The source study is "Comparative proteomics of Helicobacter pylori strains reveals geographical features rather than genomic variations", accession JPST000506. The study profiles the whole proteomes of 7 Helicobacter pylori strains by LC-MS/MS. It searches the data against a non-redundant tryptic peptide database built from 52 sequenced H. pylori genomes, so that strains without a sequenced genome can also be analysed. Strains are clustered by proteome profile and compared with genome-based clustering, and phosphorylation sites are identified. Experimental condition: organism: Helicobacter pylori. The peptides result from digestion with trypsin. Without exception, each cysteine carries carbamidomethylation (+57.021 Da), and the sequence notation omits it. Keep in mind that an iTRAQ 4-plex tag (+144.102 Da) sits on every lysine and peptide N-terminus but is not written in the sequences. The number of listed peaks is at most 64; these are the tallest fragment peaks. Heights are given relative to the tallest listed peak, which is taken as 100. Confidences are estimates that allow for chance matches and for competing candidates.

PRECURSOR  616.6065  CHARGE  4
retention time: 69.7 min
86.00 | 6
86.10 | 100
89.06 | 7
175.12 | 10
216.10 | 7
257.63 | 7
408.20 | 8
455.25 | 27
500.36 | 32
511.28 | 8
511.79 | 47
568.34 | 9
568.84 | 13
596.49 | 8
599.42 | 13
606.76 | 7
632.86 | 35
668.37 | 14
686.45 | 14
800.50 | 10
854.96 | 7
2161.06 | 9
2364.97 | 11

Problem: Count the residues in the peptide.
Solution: A total of 19 residues.

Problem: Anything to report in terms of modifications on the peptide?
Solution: No, nothing to report.

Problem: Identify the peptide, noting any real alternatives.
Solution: KFESEILEAISQNSVVIIR
P(correct): 0.99

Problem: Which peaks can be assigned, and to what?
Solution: [(175.12, "y1"), (500.36, "y4"), (599.42, "y5"), (686.45, "y6"), (800.50, "y7"), (455.25, "b5(2+)"), (511.79, "b6(2+)"), (568.34, "b7(2+)"), (632.86, "b8(2+)"), (668.37, "b9(2+)"), (86.10, "immonium L/I")]

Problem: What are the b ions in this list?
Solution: b5, b6, b7, b8 and b9.

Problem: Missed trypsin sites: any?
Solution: Yes, 1; the enzyme did not cut after K1.

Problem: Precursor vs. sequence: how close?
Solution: Theoretical m/z 616.6070; mass error -0.8 ppm.